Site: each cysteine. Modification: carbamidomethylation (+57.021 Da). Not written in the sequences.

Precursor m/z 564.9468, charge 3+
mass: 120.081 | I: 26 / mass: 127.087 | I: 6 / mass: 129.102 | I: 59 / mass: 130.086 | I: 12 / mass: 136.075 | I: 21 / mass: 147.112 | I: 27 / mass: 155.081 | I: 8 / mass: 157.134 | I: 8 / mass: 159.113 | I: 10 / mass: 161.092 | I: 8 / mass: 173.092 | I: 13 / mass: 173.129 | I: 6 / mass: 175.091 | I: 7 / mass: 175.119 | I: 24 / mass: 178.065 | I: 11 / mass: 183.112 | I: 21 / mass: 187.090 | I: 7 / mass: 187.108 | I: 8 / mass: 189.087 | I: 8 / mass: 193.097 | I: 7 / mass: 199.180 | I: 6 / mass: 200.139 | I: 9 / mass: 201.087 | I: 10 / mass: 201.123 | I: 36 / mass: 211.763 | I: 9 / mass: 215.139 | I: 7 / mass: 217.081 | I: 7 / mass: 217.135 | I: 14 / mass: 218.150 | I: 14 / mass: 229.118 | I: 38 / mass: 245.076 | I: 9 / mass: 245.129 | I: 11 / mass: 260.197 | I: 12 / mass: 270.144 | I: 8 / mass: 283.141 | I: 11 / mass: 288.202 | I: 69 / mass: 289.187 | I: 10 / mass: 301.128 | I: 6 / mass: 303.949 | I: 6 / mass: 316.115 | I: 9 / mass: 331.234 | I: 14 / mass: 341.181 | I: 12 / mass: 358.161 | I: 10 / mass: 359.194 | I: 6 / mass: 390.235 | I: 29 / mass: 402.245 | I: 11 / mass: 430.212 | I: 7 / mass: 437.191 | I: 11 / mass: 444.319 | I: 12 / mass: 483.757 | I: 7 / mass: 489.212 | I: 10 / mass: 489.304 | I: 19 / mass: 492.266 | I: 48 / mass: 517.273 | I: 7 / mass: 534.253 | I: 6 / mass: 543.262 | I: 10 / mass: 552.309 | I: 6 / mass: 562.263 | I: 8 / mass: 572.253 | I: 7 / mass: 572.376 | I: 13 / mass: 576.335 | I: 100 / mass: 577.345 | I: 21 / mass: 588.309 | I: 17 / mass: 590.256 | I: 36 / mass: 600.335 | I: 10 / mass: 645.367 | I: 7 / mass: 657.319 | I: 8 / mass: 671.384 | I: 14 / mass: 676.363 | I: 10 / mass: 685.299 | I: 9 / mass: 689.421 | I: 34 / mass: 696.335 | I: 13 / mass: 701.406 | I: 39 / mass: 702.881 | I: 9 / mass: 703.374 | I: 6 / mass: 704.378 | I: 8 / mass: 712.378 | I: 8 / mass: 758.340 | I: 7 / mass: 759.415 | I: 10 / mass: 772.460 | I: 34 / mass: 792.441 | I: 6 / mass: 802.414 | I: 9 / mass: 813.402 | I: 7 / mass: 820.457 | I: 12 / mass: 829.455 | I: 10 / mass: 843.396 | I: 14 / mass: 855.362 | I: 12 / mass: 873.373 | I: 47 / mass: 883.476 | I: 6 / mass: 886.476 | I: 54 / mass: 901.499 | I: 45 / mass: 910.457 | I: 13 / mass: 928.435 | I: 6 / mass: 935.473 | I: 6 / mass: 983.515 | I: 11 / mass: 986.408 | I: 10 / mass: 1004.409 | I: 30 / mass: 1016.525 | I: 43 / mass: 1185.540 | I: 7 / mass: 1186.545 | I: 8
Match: TSYHTPADMLSVTAAK
Certainty: secure
PTMs: none; Calculated monoisotopic mass: 1691.8189 Da; Precursor error: -0.2 ppm; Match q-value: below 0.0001; Source protein: Nebulin (Neb, A0A571BF58); Protein positions: 2106-2121; Taxon: Mus musculus; Observed mass: 1691.819 Da; Stretches of unproven order: T1-S2, Y3-H4, P6-A7
Fragment annotation: y6 576.34, y1-H2O 129.10, b8 873.37, y2-NH3 201.12, b5 590.26, y7 689.42, b9 1004.41, y4 390.24, y1 147.11, imm Y 136.08, y5 489.30, y2 218.15, b8-H2O 855.36, y1-NH3 130.09, y8 820.46, b8 2+ 437.19, y3 289.19, b4 489.21, b9-H2O 986.41, y2-H2O 200.14, internal TPA 270.14, y4-NH3 2+ 187.11, a2 161.09, b2 189.09, a5 562.26, b7 758.34, b5-H2O 572.25, internal SVTA 359.19
Probably co-isolated: LDEAEQLALK/2 at m/z 565.31, with b2 229.12, y2 260.20, y3 331.23, b3 358.16, y4 444.32, y5 572.38, y7 772.46, y8 901.50, y9 1016.53

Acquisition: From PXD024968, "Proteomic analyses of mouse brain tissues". Organism: Mus musculus. The digest was prepared with trypsin. Instrument: Q Exactive HF, HCD.